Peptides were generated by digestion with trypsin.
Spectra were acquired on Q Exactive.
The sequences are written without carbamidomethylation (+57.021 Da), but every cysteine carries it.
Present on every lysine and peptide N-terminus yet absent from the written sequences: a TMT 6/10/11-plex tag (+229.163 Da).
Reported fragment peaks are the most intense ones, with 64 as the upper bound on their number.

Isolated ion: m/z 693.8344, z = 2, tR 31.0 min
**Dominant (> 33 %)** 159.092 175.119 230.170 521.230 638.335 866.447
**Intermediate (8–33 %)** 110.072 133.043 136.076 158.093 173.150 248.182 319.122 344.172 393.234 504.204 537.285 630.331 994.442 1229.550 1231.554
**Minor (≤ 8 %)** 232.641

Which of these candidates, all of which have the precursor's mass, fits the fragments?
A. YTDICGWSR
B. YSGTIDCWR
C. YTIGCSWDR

B, that is, YSGTIDCWR. The matched b and y ions number 3 for A, 7 for B and 3 for C.

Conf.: confident
Peaks accounted for:
immonium C(cam) 133.04
immonium Y 136.08
y1-NH3 158.09
immonium W 159.09
y1 175.12
cleaved tag 230.17
y2-NH3 344.17
b1 393.23
y3-NH3 504.20
y3 521.23
b3 537.29
b4 638.34
b6 866.45
y8 994.44